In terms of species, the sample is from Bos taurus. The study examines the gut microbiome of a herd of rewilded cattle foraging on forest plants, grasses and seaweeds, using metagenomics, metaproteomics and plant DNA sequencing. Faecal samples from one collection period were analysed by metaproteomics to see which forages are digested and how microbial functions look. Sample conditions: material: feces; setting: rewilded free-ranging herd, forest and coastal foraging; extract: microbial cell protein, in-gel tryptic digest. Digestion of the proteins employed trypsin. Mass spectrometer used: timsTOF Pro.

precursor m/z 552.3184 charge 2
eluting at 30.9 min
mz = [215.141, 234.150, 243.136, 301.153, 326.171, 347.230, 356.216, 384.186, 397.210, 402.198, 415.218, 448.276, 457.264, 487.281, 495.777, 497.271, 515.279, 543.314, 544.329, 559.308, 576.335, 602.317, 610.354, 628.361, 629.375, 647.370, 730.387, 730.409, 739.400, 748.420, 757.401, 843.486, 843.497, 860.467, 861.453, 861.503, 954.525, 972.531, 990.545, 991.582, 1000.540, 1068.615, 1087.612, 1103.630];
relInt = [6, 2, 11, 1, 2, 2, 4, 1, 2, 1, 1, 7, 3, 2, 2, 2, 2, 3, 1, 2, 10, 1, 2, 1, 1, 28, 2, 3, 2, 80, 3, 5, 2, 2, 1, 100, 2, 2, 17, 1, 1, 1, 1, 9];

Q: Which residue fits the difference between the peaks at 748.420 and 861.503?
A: The two peaks differ by 113.083; this matches leucine or isoleucine (L/I), residue mass 113.084.

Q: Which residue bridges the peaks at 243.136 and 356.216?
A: The gap amounts to 113.080; the matching residue is leucine or isoleucine (L/I) at residue mass 113.084.

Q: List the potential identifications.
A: LEITAQTISK
Posterior probability: 99%

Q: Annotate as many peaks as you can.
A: 347.230 = y3 | 448.276 = y4 | 576.335 = y5 | 647.370 = y6 | 748.420 = y7 | 861.503 = y8 | 990.545 = y9 | 495.777 = y9++ | 243.136 = b2 | 356.216 = b3 | 457.264 = b4 | 757.401 = b7 | 559.308 = y5-NH3 | 730.409 = y7-H2O | 843.497 = y8-H2O | 972.531 = y9-H2O | 739.400 = b7-H2O | 215.141 = a2 | 543.314 = p-H2O++ | 1103.630 = p | 301.153 = int(TAQ) | 402.198 = int(TAQT) | 415.218 = int(EITA)